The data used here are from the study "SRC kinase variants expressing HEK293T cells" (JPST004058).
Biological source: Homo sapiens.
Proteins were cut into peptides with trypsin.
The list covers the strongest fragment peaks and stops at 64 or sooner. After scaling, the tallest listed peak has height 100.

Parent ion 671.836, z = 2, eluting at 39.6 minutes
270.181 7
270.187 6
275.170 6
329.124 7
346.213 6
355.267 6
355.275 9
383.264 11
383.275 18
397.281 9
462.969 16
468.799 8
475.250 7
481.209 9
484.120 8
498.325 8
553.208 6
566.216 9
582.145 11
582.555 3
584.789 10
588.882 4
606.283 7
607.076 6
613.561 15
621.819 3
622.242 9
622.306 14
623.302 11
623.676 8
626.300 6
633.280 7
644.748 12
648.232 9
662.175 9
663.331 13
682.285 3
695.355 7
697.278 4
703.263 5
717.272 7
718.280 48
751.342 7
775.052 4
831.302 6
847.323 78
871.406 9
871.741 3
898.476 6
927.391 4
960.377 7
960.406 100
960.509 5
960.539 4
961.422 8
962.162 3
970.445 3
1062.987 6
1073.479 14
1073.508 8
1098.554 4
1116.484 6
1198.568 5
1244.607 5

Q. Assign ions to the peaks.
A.
- 275.170: y2+
- 346.213: y3+
- 475.250: y4+
- 718.280: y5+
- 847.323: y6+
- 960.406: y7+
- 1073.479: y8+
- 622.306: y10++
- 270.181: b3+
- 383.264: b4+
- 584.789: y9-H2O++
- 355.267: a4+
- 663.331: precursor-NH3++
- 397.281: int(GLLL)

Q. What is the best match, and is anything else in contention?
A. {"VGLLLEY[Phospho]EAQK": "99%"}

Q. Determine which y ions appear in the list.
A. y2, y3, y4, y5, y6, y7, y8 and y10.

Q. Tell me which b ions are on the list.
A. b3 and b4.

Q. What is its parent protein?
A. SPRY domain-containing protein 4 (SPRYD4, Q8WW59), residues 151 to 161.

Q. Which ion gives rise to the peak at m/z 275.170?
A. The ion y2+ accounts for m/z 275.170: the last 2 residues (QK), charge 1+.